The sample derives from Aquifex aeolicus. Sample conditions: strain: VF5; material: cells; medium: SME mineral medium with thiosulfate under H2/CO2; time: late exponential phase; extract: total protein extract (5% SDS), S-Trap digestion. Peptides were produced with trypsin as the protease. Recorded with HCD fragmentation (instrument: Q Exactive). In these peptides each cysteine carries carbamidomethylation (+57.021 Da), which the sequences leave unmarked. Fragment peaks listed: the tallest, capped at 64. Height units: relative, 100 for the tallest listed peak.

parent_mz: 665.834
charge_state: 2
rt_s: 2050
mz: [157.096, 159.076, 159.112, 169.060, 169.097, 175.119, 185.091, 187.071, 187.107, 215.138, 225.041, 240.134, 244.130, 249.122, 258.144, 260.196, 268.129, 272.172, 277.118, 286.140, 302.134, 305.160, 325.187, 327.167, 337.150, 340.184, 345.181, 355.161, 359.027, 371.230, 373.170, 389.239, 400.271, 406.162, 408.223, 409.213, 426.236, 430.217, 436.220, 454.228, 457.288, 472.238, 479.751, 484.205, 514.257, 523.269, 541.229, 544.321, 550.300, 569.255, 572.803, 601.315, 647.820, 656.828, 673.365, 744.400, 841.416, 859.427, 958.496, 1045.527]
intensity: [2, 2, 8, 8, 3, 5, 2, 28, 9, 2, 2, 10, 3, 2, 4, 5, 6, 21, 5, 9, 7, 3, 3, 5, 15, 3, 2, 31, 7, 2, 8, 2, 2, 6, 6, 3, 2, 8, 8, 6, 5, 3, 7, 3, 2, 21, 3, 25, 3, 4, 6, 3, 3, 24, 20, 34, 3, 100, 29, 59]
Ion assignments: y1 +R 175.12 | y2 +P 272.17 | y3 +K 400.27 | y4 +G 457.29 | y5 +S 544.32 | y6 +E 673.37 | y7 +A 744.40 | y8 +D 859.43 | y8++ 430.22 | y9 +V 958.50 | y9++ 479.75 | y10 +S 1045.53 | y10++ 523.27 | y11++ +V 572.80 | y12++ +G 601.32 | b2 +EG 187.07 | b3 +V 286.14 | b4 +S 373.17 | b5 +V 472.24 | y8-H2O 841.42 | y10-H2O++ 514.26 | b2-H2O 169.06 | b3-H2O 268.13 | b4-H2O 355.16 | b5-H2O 454.23 | b6-H2O 569.26 | a2 159.08 | a3 258.14 | p-H2O++ 656.83 | GV internal 157.10 | VS-CO internal 159.11 | VS-H2O internal 169.10 | VS internal 187.11 | GVS internal 244.13 | SVD internal 302.13
Rank 1: EGVSVDAESGKPR
Certainty: 0.99
Modified residues: none
Explained intensity: 83%
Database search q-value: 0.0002
Protein: Pyruvate carboxylase c-terminal domain (pycA, O67484)
Protein positions: 519-531
Protein's organism: Aquifex aeolicus
Precursor neutral mass: 1329.653 Da
Termini: one end was not made by the enzyme
Order not shown by the fragments: none